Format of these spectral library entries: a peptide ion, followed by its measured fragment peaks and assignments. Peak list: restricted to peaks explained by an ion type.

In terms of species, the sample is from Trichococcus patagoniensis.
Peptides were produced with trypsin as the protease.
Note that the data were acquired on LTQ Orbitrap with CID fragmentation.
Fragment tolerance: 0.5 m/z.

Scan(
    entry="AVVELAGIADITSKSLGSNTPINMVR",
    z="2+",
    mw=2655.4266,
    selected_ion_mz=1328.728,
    data=[(640.01,268,"b7"),(711.25,72,"y6-H2O"),(729.39,158,"y6"),(824.18,78,"b9"),(830.53,106,"y7"),(939.21,273,"b10"),(944.35,75,"y8"),(1028.44,90,"y20-H2O++"),(1037.49,192,"y20++"),(1073.12,104,"y21++"),(1088.48,400,"y10"),(1089.29,74,"y10 isotope"),(1129.65,127,"y22++"),(1194.01,63,"y23++"),(1201.34,192,"y11"),(1202.30,67,"y11 isotope"),(1271.61,99,"y12-NH3"),(1288.52,1000,"y12"),(1289.51,246,"y12 isotope"),(1455.43,252,"b15"),(1485.49,71,"y14-H2O"),(1503.62,336,"y14"),(1504.62,216,"y14 isotope"),(1550.63,284,"b16-H2O"),(1551.54,94,"b16-H2O isotope"),(1568.88,65,"b16"),(1586.59,69,"y15-H2O"),(1604.75,771,"y15"),(1605.70,177,"y15 isotope"),(1717.64,554,"y16"),(1826.98,69,"b19"),(1903.80,784,"y18"),(1904.87,293,"y18 isotope"),(1927.77,118,"b20")]
)
Confidence: 0.99

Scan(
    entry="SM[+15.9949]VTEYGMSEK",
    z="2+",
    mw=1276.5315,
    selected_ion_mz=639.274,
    data=[(630.06,778,"precursor-H2O++"),(843.10,383,"y7"),(915.10,584,"b8"),(944.21,671,"y8"),(1025.23,274,"y9-H2O"),(1043.21,1000,"y9")]
)
Confidence: 0.99